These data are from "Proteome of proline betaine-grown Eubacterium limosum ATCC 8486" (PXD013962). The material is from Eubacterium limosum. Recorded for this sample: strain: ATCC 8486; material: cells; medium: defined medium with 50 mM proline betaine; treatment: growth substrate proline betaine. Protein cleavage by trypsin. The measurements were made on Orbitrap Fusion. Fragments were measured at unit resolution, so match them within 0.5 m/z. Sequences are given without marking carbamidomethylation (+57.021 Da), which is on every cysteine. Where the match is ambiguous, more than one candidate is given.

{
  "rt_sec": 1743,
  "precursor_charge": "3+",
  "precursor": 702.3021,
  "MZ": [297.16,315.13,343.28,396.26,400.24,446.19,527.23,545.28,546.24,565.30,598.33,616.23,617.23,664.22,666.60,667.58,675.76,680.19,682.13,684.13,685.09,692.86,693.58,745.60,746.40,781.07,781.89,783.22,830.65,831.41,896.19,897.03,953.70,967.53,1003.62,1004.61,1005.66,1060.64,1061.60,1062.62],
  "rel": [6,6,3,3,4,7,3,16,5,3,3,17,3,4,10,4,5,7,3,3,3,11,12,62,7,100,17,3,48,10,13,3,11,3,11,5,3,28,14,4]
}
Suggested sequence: AGADMVAPSDMMDGHIEAMR (confidence 90%)
Modified residues: none
Precursor mass error: -0.1 ppm
Intensity explained: 64%
Backbone bonds with an ion: 5 of 19
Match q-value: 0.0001
Neutral mass: 2103.884 Da
Residues the ladder does not order: A1-A3, P8-R20
Labelled peaks: 297.16 is b4-H2O+, 315.13 is b4+, 446.19 is b5+, 527.23 is b6-H2O+, 545.28 is b6+, 546.24 is b6+ isotope, 598.33 is b7-H2O+, 616.23 is b7+, 617.23 is b7+ isotope, 666.60 is b14-H2O++, 745.60 is y13++, 781.07 is y14++, 830.65 is y15++, 896.19 is y16++, 953.70 is y17++